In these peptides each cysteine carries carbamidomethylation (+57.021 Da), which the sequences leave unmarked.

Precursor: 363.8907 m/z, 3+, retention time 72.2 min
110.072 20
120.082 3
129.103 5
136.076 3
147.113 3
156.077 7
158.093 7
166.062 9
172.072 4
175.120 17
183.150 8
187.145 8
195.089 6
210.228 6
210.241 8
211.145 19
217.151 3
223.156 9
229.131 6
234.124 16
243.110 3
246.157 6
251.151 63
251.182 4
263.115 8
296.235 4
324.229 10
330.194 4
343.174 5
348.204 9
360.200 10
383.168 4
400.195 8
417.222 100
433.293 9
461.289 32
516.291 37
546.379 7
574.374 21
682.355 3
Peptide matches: {"LHPLIVGNAR": "confident, 99%"}
Mods: none | Molecular formula: C49H84N16O12 | Monoisotopic mass: 1088.6455 Da | Precursor mass error: +4.4 ppm | Intensity explained: 81% | Cleavages seen: 8 of 9 | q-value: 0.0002 | Source protein: Probable cytochrome P450 12a4, mitochondrial (Cyp12a4, Q9VE00) | Observed mass: 1088.650 Da | Stretches of unproven order: L1-H2
Peak assignments: 110.072 imm. H | 158.093 y1-NH3 | 172.072 internal GN | 175.120 y1 | 183.150 internal PL-CO | 211.145 internal PL | 223.156 a2 | 229.131 y2-NH3 | 243.110 internal GNA | 246.157 y2 | 251.151 b2 | 324.229 internal PLI | 330.194 b3-H2O | 343.174 y3-NH3 | 348.204 b3 | 360.200 y3 | 400.195 y4-NH3 | 417.222 y4 | 433.293 a4 | 461.289 b4 | 516.291 y5 | 546.379 a5 | 574.374 b5

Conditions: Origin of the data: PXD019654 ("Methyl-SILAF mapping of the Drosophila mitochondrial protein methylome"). Sampled organism(s): Drosophila melanogaster. enzyme=trypsin. Ion dissociation was performed by HCD.